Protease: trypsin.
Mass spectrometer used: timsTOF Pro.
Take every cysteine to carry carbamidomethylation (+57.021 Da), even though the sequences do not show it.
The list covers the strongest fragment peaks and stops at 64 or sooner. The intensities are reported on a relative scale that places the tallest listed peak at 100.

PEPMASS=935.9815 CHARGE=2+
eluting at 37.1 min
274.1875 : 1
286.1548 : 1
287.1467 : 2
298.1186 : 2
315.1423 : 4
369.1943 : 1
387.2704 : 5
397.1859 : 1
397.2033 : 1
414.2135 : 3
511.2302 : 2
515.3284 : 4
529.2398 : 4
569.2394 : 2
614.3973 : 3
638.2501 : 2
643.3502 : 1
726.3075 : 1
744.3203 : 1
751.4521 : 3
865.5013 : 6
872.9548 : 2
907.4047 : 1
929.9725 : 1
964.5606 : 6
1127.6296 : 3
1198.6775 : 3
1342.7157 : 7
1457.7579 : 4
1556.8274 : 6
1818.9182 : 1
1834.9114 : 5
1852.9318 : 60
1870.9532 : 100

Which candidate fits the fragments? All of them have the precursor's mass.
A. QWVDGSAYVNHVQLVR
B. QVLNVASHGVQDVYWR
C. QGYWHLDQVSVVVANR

Choose A, QWVDGSAYVNHVQLVR.

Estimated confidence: very strong, 99%
Ions assigned: y2 = 274.1875, y3 = 387.2704, y4 = 515.3284, y5 = 614.3973, y6 = 751.4521, y7 = 865.5013, y8 = 964.5606, y9 = 1127.6296, y10 = 1198.6775, y11++ = 643.3502, y12 = 1342.7157, y13 = 1457.7579, y14 = 1556.8274, b2 = 315.1423, b3 = 414.2135, b4 = 529.2398, b7 = 744.3203, b8 = 907.4047, b2-NH3 = 298.1186, b3-NH3 = 397.1859, b4-H2O = 511.2302, b5-NH3 = 569.2394, b7-H2O = 726.3075, a2 = 287.1467, prec = 1870.9532